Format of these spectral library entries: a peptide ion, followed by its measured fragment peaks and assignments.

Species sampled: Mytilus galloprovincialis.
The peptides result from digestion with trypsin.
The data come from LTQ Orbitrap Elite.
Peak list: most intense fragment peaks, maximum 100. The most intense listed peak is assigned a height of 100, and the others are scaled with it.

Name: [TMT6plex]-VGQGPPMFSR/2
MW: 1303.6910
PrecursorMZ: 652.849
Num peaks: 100
101.1144 4
110.0705 6
112.0862 3 immonium R-NH3
120.0799 16 immonium F
155.0805 9
158.0917 6 y1-NH3
173.1482 3
175.1177 26 y1
186.1523 3
188.1581 15
199.2147 4
201.1046 3
212.1384 4
226.1177 4
229.1001 5
229.1658 3
230.1684 100 cleaved tag
243.1085 4 GQG internal
245.1232 5 y2-NH3
248.1790 10
252.1327 8 GPP internal
253.1637 6
253.2398 43
255.2466 55
255.2588 54
257.2533 67
257.2658 60
259.2602 83
259.2722 65
261.2668 89
262.1494 5 y2
301.2416 24 a1
303.2216 4
307.1755 4
309.8092 3
326.1526 6 PPM internal
329.2356 13 b1
330.2692 3
331.2158 17
343.2530 2
351.3092 11
356.6989 2
358.2649 4 a2
376.2745 3
383.1729 3 GPPM internal
386.2578 12 b2
391.8380 2
392.1918 5 y3-NH3
402.2907 5
403.2842 7
409.2164 4 y3
424.5602 3
430.2839 8
433.2962 5
473.2174 5 PPMF internal
486.3193 11 a3
504.3307 5
514.3138 15 b3
526.5253 3
527.9855 3
539.0432 2
543.3419 5 a4
560.2449 3
571.2068 2
571.3359 76 b4
577.2745 4
607.2940 2
616.4365 2
620.2849 7 y5-NH3
668.3826 3 b5
674.3248 5
689.2034 3
699.8163 3
717.3331 15 y6-NH3
734.3618 13 y6
737.4471 5
774.3559 8 y7-NH3
785.5676 3
791.3828 12 y7
804.2910 3
813.6584 3
839.5242 3
868.4810 9 a7
876.5074 8
896.4772 6 b7
943.3876 4
976.4596 27 y9
1024.7875 3
1075.5253 8
1083.2563 3
1091.5975 4
1117.5393 5
1129.5316 7
1131.5419 11
1146.5604 22
1147.5619 67
1149.5715 8
1178.1522 5
1205.6165 4
1223.2926 3
Certainty: 99%

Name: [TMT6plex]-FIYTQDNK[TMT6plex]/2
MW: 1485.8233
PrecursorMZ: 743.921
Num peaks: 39
110.0708 2
120.0808 2 immonium F
132.1418 2
136.0756 4 immonium Y
159.0918 2
173.1496 3
175.1192 3
176.1599 6
186.1528 4
188.1598 9
229.1671 3
230.1703 80 cleaved tag
248.1808 2
251.2477 33
253.2547 36
255.2488 41
255.2611 59
257.2681 63
259.2618 74
259.2745 70
261.2690 100
349.2442 20 a1
376.2759 10 y1
377.2389 32 b1
462.3287 7 a2
477.3237 6
490.3229 17 b2
591.3666 5
616.3393 3
625.3893 3 a3
653.3865 7 b3
710.4071 3
777.4307 3
834.4521 7 y5
868.4783 4
896.4739 4
997.5137 6 b6
1110.6003 4 y7
1328.7125 8
Certainty: 95%

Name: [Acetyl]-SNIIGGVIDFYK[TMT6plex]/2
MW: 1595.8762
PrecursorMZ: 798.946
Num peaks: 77
100.3328 6
102.0544 7 a1
112.0389 30
113.9077 6
117.7856 6
132.4310 7
133.9847 8
135.5463 7
151.9541 9
155.1172 8
160.4010 6
163.8771 8
177.0392 6
185.0395 9
189.3096 6
189.4345 6
193.1699 6
200.1393 12
202.5074 7
226.0820 100 b2-H2O
228.1332 7 IGG internal
230.1700 40 cleaved tag
237.0326 8
237.8388 7
244.0922 27 b2
253.2415 27
253.2547 29
255.2485 15
255.2607 31
259.2616 19
259.2737 23
285.4048 7
329.1821 47 a3
337.2061 7
357.1142 7
357.1766 40 b3
368.4805 8
376.2752 43 y1
392.6896 10
401.4623 8
402.8983 8
415.0524 7
429.2487 7
443.1829 8
460.5285 12
468.9008 8
484.5891 8
493.3034 8
494.8779 8
519.0095 9
530.6837 11
539.3380 22 y2
545.7667 8
571.7163 11
582.6362 10
586.5052 9
587.3445 8
600.1400 9
678.9964 10
686.4048 20 y3
785.5242 13
801.4333 21 y4
821.6050 13
830.1951 13
839.1083 13
870.1747 10
906.5695 14
914.5090 24 y5
924.3168 11
926.0604 11
1032.1271 13
1127.6221 16 y8
1190.1753 13
1289.6626 14
1424.0596 14
1567.5383 15
1601.3784 15
Certainty: 99%

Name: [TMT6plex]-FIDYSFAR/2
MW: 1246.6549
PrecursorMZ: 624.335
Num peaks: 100
110.0709 9
112.0869 8 immonium R-NH3
114.0655 5
115.0862 5
116.0706 9
120.0806 88 immonium F
136.0759 38 immonium Y
158.0926 24 y1-NH3
173.1497 5
175.1192 73 y1
176.1593 7
186.1234 4
186.1523 5
187.1075 4
188.1600 12
191.1183 10
195.1247 4
207.1127 7
210.1351 3
219.5309 3
220.1096 6
220.1180 3
229.1180 9
229.1295 25 y2-NH3
230.1703 100 cleaved tag
233.0924 5
233.1651 5
235.1076 8
246.1556 8 y2
248.1806 7
251.1021 14
253.2419 75
253.2541 80
255.2487 82
255.2607 72
257.2679 82
261.2684 95
276.1663 3
279.0966 4
301.2441 4
306.1447 4 SFA internal
333.1938 3
333.3891 3
348.1180 6 DYS-H2O internal
349.2440 26 a1
365.2102 3
366.1290 6 DYS internal
367.7785 4
376.1979 5 y3-NH3
376.2753 6
377.2389 33 b1
380.1595 8
381.1448 3
393.2252 6 y3
405.0137 3
406.9891 3
426.9103 3
437.2182 12
441.2183 8
443.2371 9
462.3284 7 a2
463.2295 7 y4-NH3
479.2136 5 IDYS internal
480.2552 10 y4
490.3245 11 b2
491.2989 3
507.3471 3
533.3649 4
544.0477 3
553.3313 5
593.5142 3
605.3497 95 b3
606.9908 3
610.3589 3
611.0037 3
626.2903 9 y5-NH3
643.3206 64 y5
647.3820 4
705.4058 3
740.4197 9 a4
747.9351 4
748.0104 5
758.3440 14 y6
768.4131 34 b4
811.4548 4
827.4532 15 a5
828.5238 4
837.4336 18 b5-H2O
851.3306 4
855.4474 28 b5
871.4255 15 y7
944.4420 4
974.5139 4 a6
1002.5013 4 b6
1018.4944 5
1027.2998 4
1072.5042 11
1089.5345 21
1092.5496 31
1151.6632 4
Certainty: 99%

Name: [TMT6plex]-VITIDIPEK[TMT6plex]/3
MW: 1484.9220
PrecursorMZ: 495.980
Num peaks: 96
103.4593 1
114.4362 1
116.0699 1
136.0752 3
137.1111 1
147.6810 1
153.7524 1
158.0912 1
158.9263 1
159.9161 1
173.1488 2
175.1184 3
178.0662 1
187.0559 1
187.1435 3 IT-CO internal
188.1591 3
191.9173 1
196.4468 1
199.1074 10 PE-CO internal
201.1227 3 ID-CO internal
206.0920 2
206.1381 1
215.1383 2 IT internal
227.1021 2 PE internal
229.1177 3 ID internal
230.1607 1
230.1696 38 cleaved tag
251.2466 20
255.2477 24
255.2606 22
259.2613 18
259.2739 26
261.2679 27
273.7264 2
279.0633 1
301.2430 19 a1
301.6883 7 y3++
321.1553 3
328.2530 2
329.2380 42 b1
330.1638 1 TID internal
330.1797 1
330.2671 1
374.4661 1
375.6371 1
376.2749 49 y1
385.6314 1
401.8996 1
414.3259 5 a2
442.3216 33 b2
457.3226 2
462.7134 2
478.9988 2
487.3055 6 y2-H2O
488.6243 1
499.3425 4
505.3168 68 y2
515.3717 4 a3
525.3578 18 b3-H2O
543.3689 55 b3
557.8716 1
578.2786 2
595.1121 1
602.3695 87 y3
617.2195 2
628.4575 3 a4
638.4415 3 b4-H2O
643.9317 2
645.6931 2
656.4517 16 b4
656.8500 2
657.1025 2
664.8308 2
692.3151 2
696.6837 2
699.4935 7
711.2279 2
727.4497 3
737.4554 2
739.4000 2
771.4807 100 b5
781.2495 2
807.7217 2
868.9089 2
884.5635 23 b6
889.0787 2
917.7970 2
929.2021 2
961.6448 2
1005.1078 2
1016.4157 2
1073.6826 2
1136.0013 2
1287.4519 2
1289.5396 2
1293.4948 2
Certainty: 99%